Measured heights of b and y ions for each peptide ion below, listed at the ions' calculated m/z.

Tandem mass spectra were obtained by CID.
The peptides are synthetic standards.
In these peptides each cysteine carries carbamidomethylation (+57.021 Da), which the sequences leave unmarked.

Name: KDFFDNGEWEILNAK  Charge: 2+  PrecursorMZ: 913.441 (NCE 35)
332.193 : 18 y3
391.198 : 9 b3
437.245 : 1 y7++
445.277 : 31 y4
477.204 : 1 b8++
530.277 : 1 y9++
538.266 : 8 b4
558.361 : 33 y5
587.299 : 1 y10++
653.293 : 60 b5
687.404 : 25 y6
747.849 : 2 b12++
767.336 : 9 b6
791.880 : 3 y13++
824.357 : 3 b7
840.389 : 26 b14++
849.394 : 5 y14++
873.483 : 52 y7
953.400 : 19 b8
1002.525 : 8 y8
1059.547 : 40 y9
1139.479 : 20 b9
1173.590 : 100 y10
1268.522 : 33 b10
1288.617 : 42 y11
1381.606 : 44 b11
1435.685 : 20 y12
1494.690 : 37 b12
1582.754 : 21 y13
1608.733 : 12 b13
1679.770 : 11 b14
1697.781 : 28 y14

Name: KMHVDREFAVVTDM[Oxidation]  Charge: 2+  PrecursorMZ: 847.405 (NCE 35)
260.143 : 1 b2
281.080 : 6 y2
382.128 : 14 y3
397.202 : 1 b3
481.196 : 18 y4
496.270 : 2 b4
522.258 : 1 b8++
542.261 : 1 y9++
557.777 : 3 b9++
580.265 : 5 y5
607.311 : 30 b10++
611.297 : 10 b5
649.308 : 1 y11++
651.302 : 5 y6
656.845 : 41 b11++
707.369 : 25 b12++
717.838 : 10 y12++
764.882 : 100 b13++
767.398 : 4 b6
783.358 : 21 y13++
798.370 : 6 y7

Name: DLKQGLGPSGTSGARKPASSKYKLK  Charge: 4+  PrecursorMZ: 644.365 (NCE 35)
227.155 : 1 y5+++
229.118 : 2 b2
243.140 : 1 b4++
256.166 : 1 y6+++
260.197 : 1 y2
276.181 : 1 y4++
285.176 : 1 y7+++
308.855 : 1 y8+++
328.192 : 1 b6++
340.229 : 2 y5++
341.206 : 1 y9+++
357.213 : 6 b3
388.292 : 2 y3
405.229 : 1 b8++
427.261 : 7 y7++
435.938 : 1 y11+++
462.779 : 1 y8++
475.920 : 1 b15+++
477.256 : 1 b10++
485.272 : 14 b4
507.635 : 4 y14+++
511.306 : 4 y9++
518.618 : 2 b16+++
541.318 : 5 y15+++
542.293 : 3 b5
550.969 : 4 b17+++
551.355 : 6 y4
560.325 : 4 y16+++
571.296 : 4 b12++
575.353 : 3 y10++
589.336 : 2 y17+++
599.807 : 6 b13++
603.659 : 5 b19+++
621.686 : 19 y18+++
632.669 : 7 b20+++
635.325 : 100 b14++
653.404 : 2 y11++
655.377 : 6 b6
675.368 : 5 b21+++
678.388 : 12 y20+++
679.450 : 10 y5
688.922 : 4 y12++
697.395 : 46 y21+++
712.399 : 7 b7
713.376 : 4 b15++
717.433 : 20 y13++
740.082 : 71 y22+++
760.949 : 24 y14++
766.482 : 9 y6
772.420 : 16 b23+++
809.452 : 1 b8
810.115 : 33 b24+++
811.473 : 23 y15++
820.475 : 2 y24+++
839.984 : 23 y16++
853.514 : 3 y7
861.468 : 3 b18++
883.500 : 16 y17++
896.484 : 8 b9
924.551 : 1 y8
932.026 : 11 y18++
948.500 : 1 b20++
953.505 : 2 b10
960.537 : 13 y19++
1012.548 : 1 b21++
1017.079 : 1 y20++
1021.604 : 3 y9
1045.589 : 3 y21++
1054.553 : 1 b11
1094.079 : 1 b22++
1109.619 : 1 y22++
1141.585 : 1 b12
1149.699 : 1 y10
1158.127 : 1 b23++
1198.606 : 1 b13
1214.669 : 1 b24++
1230.208 : 1 y24++
1269.643 : 1 b14
1425.745 : 1 b15
1520.891 : 1 y14

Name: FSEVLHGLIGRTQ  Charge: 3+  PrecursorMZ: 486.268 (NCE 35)
147.076 : 1 y1
231.127 : 1 y4++
235.108 : 21 b2
248.124 : 1 y2
287.669 : 7 y5++
344.211 : 1 y6++
357.184 : 5 b6++
364.150 : 4 b3
372.722 : 1 y7++
385.695 : 2 b7++
404.225 : 2 y3
441.251 : 15 y8++
442.237 : 11 b8++
461.247 : 35 y4
463.219 : 9 b4
497.793 : 20 y9++
498.779 : 5 b9++
527.290 : 1 b10++
547.327 : 25 y10++
574.331 : 27 y5
576.303 : 3 b5
605.341 : 3 b11++
611.849 : 100 y11++
655.365 : 80 y12++
655.864 : 84 b12++
687.415 : 3 y6
713.362 : 2 b6
744.436 : 13 y7
770.383 : 1 b7
881.495 : 2 y8
883.467 : 8 b8
994.579 : 1 y9
996.551 : 1 b9
1093.648 : 1 y10